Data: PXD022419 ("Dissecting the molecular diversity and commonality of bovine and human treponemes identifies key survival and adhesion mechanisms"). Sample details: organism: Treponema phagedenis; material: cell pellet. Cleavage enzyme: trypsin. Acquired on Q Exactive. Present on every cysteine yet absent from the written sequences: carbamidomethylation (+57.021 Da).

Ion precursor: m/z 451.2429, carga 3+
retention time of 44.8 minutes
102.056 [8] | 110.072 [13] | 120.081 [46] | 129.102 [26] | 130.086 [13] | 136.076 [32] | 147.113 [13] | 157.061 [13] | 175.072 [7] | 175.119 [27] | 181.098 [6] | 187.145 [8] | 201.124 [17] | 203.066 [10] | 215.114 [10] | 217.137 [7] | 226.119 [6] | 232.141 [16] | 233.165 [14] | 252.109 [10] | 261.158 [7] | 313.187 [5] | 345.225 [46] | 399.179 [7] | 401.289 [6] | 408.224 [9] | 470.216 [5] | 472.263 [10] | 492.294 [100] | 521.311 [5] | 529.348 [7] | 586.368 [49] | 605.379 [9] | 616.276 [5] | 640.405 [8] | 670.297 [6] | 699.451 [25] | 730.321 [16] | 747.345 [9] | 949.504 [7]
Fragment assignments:
175.119 → y1
232.141 → y2
345.225 → y3
492.294 → y4
605.379 → y5
747.345 → b6
215.114 → y2-NH3
226.119 → b2-NH3
616.276 → b5-NH3
730.321 → b6-NH3
102.056 → imm(E)
120.081 → imm(F)
Candidate: NKEFNNLFIGR, 99%
Modified residues: none
Chemical formula: C61H94N18O17
Calculated mass: 1350.7044 Da
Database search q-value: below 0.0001
Protein: FAD binding domain in molybdopterin dehydrogenase (FUT82_16250, A0A0B7H284)
Residues: 224-234
Measured neutral mass: 1350.707 Da
Further peaks fit a co-eluting peptide: NHFAAEYIFNK (3+), giving y1 147.113, b2 252.109, y2 261.158, b3 399.179, y3 408.224, b4 470.216, y4 521.311, b6 670.297